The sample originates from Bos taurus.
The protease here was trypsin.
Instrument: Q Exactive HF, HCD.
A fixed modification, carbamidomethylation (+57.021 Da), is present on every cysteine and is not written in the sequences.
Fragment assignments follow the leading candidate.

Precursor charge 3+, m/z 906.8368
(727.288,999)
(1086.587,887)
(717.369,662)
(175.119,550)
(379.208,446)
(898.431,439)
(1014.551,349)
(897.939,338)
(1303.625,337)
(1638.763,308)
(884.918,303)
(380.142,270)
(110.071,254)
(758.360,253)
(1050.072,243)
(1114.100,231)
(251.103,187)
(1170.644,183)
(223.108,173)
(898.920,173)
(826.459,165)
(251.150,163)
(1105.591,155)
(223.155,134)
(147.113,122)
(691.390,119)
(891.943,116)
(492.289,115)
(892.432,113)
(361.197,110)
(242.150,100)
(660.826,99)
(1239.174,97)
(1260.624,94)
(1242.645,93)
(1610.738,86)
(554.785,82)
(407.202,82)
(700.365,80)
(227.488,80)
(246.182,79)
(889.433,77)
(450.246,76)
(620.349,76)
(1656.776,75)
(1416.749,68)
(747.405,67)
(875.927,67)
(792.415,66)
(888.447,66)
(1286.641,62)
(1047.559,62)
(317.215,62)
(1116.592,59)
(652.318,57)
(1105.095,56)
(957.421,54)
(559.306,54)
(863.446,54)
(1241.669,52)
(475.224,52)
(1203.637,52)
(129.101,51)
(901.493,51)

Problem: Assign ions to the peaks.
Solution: 147.113 y1 +K, 246.182 y2 +V, 317.215 y3 +A, 700.365 y6 +YGY, 1047.559 y9 +PHI, 1014.551 y17(2+), 1050.072 y18(2+) +A, 1114.100 y19(2+) +Q, 1170.644 y20(2+) +L, 1239.174 y21(2+) +H, 242.150 b2 +LQ, 379.208 b3 +H, 492.289 b4 +L, 620.349 b5 +Q, 691.390 b6 +A, 1416.749 b12, 129.101 y1-18, 1105.095 y19-18(2+), 1105.591 y19-17(2+), 361.197 b3-18, 1286.641 b11-17, 450.246 int(HLQA), 110.071 immonium H

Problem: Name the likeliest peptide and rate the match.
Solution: LQHLQAPLSWELVRPHIYGYAVK
Match probability: 99%

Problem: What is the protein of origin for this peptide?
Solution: Methyltransferase like 7A (METTL7A, Q3MHK8), residues 222 to 244.

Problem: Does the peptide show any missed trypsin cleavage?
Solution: Count: 0.